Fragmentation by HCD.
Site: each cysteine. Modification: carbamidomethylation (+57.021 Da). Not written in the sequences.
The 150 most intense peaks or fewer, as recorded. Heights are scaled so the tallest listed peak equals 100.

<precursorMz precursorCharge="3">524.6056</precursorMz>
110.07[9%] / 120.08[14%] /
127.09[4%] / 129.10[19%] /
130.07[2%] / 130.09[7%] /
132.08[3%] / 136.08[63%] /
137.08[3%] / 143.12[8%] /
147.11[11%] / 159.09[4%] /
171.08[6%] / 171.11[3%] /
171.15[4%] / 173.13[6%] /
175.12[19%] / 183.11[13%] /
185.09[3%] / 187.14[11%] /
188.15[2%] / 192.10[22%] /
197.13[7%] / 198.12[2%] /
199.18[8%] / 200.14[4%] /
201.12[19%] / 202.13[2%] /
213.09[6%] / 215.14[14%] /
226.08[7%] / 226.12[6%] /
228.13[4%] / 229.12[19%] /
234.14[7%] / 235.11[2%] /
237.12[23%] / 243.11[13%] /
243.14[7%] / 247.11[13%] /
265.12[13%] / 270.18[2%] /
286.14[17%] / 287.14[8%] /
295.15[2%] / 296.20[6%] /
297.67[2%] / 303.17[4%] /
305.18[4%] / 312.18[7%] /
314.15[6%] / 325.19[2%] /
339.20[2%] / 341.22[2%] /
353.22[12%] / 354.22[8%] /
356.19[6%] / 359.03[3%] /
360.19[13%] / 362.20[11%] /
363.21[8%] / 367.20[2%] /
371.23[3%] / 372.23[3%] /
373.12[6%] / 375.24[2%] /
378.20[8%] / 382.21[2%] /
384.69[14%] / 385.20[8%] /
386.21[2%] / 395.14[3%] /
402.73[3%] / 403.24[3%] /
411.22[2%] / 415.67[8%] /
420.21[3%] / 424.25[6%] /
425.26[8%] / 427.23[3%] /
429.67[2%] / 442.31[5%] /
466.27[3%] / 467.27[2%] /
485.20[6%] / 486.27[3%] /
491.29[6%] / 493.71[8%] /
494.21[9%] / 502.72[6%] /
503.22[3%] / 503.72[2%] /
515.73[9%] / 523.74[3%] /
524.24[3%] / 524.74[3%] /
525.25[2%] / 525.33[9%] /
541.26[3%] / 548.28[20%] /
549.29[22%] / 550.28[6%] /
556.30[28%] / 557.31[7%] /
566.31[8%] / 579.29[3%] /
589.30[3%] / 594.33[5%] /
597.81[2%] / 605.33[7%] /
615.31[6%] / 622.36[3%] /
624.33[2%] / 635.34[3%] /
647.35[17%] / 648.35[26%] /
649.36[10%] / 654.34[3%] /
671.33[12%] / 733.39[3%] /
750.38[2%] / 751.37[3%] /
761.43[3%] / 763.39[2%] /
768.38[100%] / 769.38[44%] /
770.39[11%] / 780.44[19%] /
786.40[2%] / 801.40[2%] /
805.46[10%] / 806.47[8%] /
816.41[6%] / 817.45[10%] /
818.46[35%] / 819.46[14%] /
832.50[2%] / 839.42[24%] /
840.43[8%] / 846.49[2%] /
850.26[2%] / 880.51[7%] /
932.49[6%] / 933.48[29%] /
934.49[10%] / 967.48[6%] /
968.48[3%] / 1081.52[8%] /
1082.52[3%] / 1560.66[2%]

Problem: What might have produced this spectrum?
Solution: YTLLNQAPDMLHR
Confidence: 0.99
Not ruled out: none close

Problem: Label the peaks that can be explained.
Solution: 110.07 (Imm-H) | 136.08 (Imm-Y) | 137.08 (Imm-Y M+1) | 175.12 (y1) | 237.12 (a2) | 247.11 (b2-H2O) | 265.12 (b2) | 295.15 (y2-NH3) | 312.18 (y2) | 314.15 (internal NQA) | 341.22 (internal LLN) | 356.19 (internal LNQ) | 360.19 (b3-H2O) | 378.20 (b3) | 384.69 (y6^2) | 385.20 (y6^2 M+1) | 420.21 (y7^2) | 425.26 (y3) | 427.23 (internal LNQA) | 491.29 (b4) | 541.26 (y9^2) | 556.30 (y4) | 557.31 (y4 M+1) | 597.81 (y10^2) | 605.33 (b5) | 654.34 (y11^2) | 671.33 (y5) | 733.39 (b6) | 750.38 (y6-H2O) | 751.37 (y6-NH3) | 768.38 (y6) | 769.38 (y6 M+1) | 770.39 (y6 M+2) | 786.40 (b7-H2O) | 839.42 (y7) | 840.43 (y7 M+1) | 967.48 (y8) | 968.48 (y8 M+1) | 1081.52 (y9) | 1082.52 (y9 M+1)

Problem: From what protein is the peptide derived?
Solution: Ras GTPase-activating protein-binding protein 1 (G3BP1, Q13283), residues 20 to 32.

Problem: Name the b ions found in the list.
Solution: b2, b3, b4, b5 and b6.

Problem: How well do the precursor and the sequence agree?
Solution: theoretical_mz=524.6048; error=+1.5 ppm.

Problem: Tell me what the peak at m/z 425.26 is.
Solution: Identity of m/z 425.26: y3 - the last 3 residues (LHR), charge 1+.